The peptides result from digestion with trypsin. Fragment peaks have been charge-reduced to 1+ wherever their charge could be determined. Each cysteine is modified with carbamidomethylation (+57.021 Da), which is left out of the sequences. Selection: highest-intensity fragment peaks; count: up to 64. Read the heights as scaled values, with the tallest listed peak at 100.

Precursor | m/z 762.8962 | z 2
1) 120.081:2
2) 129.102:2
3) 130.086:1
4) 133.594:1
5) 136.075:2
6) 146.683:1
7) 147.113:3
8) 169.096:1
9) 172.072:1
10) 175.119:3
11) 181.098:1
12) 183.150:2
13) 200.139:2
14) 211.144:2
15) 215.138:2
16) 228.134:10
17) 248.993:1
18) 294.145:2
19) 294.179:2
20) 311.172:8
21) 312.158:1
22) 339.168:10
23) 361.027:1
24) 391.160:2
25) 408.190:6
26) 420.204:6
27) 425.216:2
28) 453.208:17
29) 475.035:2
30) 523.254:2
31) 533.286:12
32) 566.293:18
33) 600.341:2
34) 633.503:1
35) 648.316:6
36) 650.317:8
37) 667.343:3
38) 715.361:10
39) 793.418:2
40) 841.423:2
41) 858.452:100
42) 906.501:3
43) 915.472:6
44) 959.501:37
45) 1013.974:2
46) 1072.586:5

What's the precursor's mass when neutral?
Result 1523.778 Da; calc: (m/z − 1.00728) × 2.

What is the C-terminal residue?
Arginine (R)

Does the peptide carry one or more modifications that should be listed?
Reportable modification: yes; cyclisation to pyroglutamate on the N-terminus.

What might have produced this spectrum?
(pyro)-QNLNLTPIDIMNR (prob. 99%)

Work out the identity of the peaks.
y1 175.119
internal PI-CO 183.150
internal NL-CO 200.139
internal PI 211.144
internal LT 215.138
internal NL 228.134
a3 311.172
b3 339.168
y3 420.204
a4 425.216
b4 453.208
y4 533.286
b5 566.293
y5 648.316
b6-NH3 650.317
b6 667.343
y7-NH3 841.423
y7 858.452
y8 959.501
y9 1072.586